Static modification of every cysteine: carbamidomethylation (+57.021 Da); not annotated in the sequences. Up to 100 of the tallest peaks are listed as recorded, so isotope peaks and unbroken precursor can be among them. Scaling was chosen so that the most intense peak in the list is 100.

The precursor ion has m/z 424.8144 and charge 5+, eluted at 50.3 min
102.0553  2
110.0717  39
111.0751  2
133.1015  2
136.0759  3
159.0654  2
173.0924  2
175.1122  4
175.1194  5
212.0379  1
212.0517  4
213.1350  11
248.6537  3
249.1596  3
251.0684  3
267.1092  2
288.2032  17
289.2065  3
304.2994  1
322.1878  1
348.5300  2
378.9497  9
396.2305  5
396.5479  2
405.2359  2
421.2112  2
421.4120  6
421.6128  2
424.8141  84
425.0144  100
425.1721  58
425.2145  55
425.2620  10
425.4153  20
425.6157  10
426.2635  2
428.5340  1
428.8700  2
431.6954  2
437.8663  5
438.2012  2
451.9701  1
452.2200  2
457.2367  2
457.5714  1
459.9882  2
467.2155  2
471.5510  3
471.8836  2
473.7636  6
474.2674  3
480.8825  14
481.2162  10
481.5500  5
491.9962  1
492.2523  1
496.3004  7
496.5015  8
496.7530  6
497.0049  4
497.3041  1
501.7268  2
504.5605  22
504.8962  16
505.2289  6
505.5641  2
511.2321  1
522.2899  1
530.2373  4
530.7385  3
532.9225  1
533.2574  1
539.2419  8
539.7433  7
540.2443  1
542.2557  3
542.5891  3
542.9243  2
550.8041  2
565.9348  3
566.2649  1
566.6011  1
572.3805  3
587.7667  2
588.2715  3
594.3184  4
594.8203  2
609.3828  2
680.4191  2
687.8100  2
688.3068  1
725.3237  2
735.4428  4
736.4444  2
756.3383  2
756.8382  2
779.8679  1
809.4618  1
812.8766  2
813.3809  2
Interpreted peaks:
ion	m/z
imm E	102.06
imm H	110.07
imm H+i	111.08
imm Y	136.08
y1	175.12
y3²⁺	213.14
y4²⁺	248.65
internal HE	267.11
y2	288.20
y2+i	289.21
internal LAH	322.19
y9³⁺	348.53
y7-H2O²⁺	396.23
y11³⁺	396.55
y7²⁺	405.24
precursor-H2O⁵⁺	421.21
precursor-NH3⁵⁺	421.41
precursor-NH3⁵⁺+i	421.61
precursor⁵⁺	424.81
precursor⁵⁺+i	425.01
precursor⁵⁺+2i	425.21
precursor⁵⁺+3i	425.42
b6²⁺	431.70
b11³⁺	437.87
b11³⁺+i	438.20
b7²⁺	467.22
y8²⁺	473.76
y8²⁺+i	474.27
b12³⁺	480.88
b12³⁺+i	481.22
b12³⁺+2i	481.55
y4	496.30
b8-H2O²⁺	501.73
b13³⁺	504.56
b13³⁺+i	504.90
b13³⁺+2i	505.23
b13³⁺+3i	505.56
y9²⁺	522.29
b9-H2O²⁺	530.24
b9-H2O²⁺+i	530.74
b9²⁺	539.24
b9²⁺+i	539.74
b9²⁺+2i	540.24
b14³⁺	542.26
b14³⁺+i	542.59
b14³⁺+2i	542.92
y10²⁺	550.80
b15³⁺	565.93
b15³⁺+i	566.26
b15³⁺+2i	566.60
b10²⁺	587.77
b10²⁺+i	588.27
y11²⁺	594.32
y11²⁺+i	594.82
y5	609.38
y6	680.42
b13²⁺	756.34
b13²⁺+i	756.84
y7	809.46
b14²⁺	812.88
b14²⁺+i	813.38
Likeliest peptide: HFRYEEASGPHEALAHLR
Conf.: 99%
Chemical formula: C94H138N30O27; Mass error: +0.4 ppm; Species: Homo sapiens; Order taken from the database: H1-E6

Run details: Derived from Homo sapiens. Experimental condition: strain: U2OS; material: cells; method: Q Exactive HF. Proteins were digested with trypsin. The method of fragmentation was HCD.